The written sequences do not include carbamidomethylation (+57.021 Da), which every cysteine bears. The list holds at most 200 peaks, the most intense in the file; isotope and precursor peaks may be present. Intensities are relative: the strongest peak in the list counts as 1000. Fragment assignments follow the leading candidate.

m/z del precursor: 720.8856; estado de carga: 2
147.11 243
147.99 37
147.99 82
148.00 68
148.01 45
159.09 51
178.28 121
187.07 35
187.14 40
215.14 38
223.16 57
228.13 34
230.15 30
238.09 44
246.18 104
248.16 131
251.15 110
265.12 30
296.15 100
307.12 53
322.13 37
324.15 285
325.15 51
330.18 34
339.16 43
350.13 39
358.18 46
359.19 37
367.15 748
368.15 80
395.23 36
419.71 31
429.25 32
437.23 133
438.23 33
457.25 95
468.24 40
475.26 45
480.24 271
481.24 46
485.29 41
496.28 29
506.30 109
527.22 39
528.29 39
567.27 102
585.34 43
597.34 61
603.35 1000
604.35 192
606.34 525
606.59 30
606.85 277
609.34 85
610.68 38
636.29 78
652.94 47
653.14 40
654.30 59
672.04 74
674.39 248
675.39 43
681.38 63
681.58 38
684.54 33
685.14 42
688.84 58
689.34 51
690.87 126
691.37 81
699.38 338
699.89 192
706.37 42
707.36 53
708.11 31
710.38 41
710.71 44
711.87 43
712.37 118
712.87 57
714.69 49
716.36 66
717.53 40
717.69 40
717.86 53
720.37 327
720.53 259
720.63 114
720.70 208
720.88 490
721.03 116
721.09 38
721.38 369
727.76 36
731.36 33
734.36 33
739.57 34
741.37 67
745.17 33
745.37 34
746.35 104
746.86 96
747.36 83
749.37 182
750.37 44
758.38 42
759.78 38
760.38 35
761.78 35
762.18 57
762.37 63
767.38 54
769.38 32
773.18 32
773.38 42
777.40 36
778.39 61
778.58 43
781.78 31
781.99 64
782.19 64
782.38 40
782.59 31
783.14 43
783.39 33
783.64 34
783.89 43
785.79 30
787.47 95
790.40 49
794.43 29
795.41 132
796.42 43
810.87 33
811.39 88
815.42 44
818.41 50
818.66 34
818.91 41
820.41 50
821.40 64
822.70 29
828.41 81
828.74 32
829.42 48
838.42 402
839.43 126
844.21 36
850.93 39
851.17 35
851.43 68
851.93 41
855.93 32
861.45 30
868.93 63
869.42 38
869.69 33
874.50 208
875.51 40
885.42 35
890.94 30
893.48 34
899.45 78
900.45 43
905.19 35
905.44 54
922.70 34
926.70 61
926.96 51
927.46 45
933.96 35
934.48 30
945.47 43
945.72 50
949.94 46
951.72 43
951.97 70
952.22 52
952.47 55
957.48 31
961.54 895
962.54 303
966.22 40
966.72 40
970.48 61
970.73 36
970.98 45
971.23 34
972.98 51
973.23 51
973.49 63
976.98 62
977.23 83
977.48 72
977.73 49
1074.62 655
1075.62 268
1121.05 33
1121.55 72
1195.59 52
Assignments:
mz,ion
147.11,y1 +K
246.18,y2 +V
506.30,y4 +PY
603.35,y5 +P
674.39,y6 +A
787.47,y7 +L
874.50,y8 +S
961.54,y9 +S
1074.62,y10 +L
606.34,y11^2 +H
367.15,b2 +[+43.0058]-WH
480.24,b3 +L
567.27,b4 +S
654.30,b5 +S
767.38,b6 +L
838.42,b7 +A
419.71,b7^2
468.24,b8^2 +P
1195.59,b10 +PY
597.34,y11-H2O^2
636.29,b5-H2O
749.37,b6-H2O
820.41,b7-H2O
339.16,a2
712.37,precursor-NH3^2
223.16,int HL-CO
251.15,int HL
358.18,int PPY
359.19,int SSLA
457.25,int PPYV
159.09,immonium W
368.15,b2 M+1
481.24,b3 M+1
604.35,y5 M+1
606.85,y11^2 M+1
675.39,y6 M+1
712.87,precursor-NH3^2 M+1
750.37,b6-H2O M+1
839.43,b7 M+1
875.51,y8 M+1
962.54,y9 M+1
1075.62,y10 M+1
Ranked matches:
* [+43.0058]-WHLSSLAPPYVK (prob. 0.90)
PTMs: carbamylation on the N-terminus
Formula: C69H101N17O17
Precursor mass error: +0.4 ppm
Explained intensity: 45%
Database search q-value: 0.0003
Protein: Centrosomal protein of 192 kDa (CEP192, Q8TEP8)
Taxon: Homo sapiens
Order not shown by the fragments: P9-Y10

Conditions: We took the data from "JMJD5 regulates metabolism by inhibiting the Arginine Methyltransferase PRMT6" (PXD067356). The study's record names Homo sapiens and Mus musculus. The sample: genotype: JMJD5 wild type. Proteins were digested with trypsin. For these measurements the instrument was Orbitrap Fusion Lumos and fragmentation was done by HCD.